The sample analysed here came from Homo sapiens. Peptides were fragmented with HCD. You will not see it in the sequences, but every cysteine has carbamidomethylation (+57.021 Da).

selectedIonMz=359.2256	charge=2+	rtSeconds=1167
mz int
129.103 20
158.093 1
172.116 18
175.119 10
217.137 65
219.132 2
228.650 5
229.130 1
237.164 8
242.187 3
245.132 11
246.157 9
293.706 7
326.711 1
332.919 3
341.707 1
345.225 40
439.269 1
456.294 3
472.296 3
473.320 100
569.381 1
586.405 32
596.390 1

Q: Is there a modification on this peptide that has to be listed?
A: Modifications to report: none.

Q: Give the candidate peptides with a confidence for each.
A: MLKVAR, 0.99

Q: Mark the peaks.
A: 473.32: y4; 217.14: a2; 345.23: y3; 586.41: y5; 245.13: b2; 175.12: y1; 246.16: y2; 237.16: y4²⁺; 293.71: y5²⁺; 228.65: y4-NH3²⁺; 456.29: y4-NH3; 242.19: int. LK; 472.30: b4; 158.09: y1-NH3; 569.38: y5-NH3; 229.13: y2-NH3

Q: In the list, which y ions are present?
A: y1, y2, y3, y4 and y5.